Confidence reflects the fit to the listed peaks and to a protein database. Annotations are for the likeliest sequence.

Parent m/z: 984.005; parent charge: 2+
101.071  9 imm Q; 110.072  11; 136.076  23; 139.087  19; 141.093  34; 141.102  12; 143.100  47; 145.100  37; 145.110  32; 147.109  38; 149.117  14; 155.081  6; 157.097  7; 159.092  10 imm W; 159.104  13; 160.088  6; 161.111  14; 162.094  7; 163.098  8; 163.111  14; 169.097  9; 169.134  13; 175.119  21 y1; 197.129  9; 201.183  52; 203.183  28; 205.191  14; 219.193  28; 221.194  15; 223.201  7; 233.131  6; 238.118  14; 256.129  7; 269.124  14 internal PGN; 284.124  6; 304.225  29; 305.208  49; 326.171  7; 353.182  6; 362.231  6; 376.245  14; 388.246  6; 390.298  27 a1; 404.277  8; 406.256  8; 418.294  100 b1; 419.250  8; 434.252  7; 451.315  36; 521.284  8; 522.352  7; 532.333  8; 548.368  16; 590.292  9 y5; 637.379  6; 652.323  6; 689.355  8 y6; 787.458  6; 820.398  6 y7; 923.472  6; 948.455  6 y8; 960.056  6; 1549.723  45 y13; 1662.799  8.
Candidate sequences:
- (itraq8)-IPGNWFQMVSAQER | 0.90
Mods: an iTRAQ 8-plex tag on the N-terminus; Formula: C81[13C]7H135N24[15N]O24S; Calculated monoisotopic mass: 1966.0038 Da; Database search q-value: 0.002; Protein: Filamin-C (FLNC, Q14315); Species: Homo sapiens; Residues the ladder does not order: P2-F6, S10-E13

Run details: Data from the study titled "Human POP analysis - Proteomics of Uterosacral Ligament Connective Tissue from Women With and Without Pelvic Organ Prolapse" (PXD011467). The biological material was derived from Homo sapiens. Experimental condition: material: uterosacral ligament connective tissue. The digest was prepared with trypsin. The mass spectrometer used for acquisition was Q Exactive.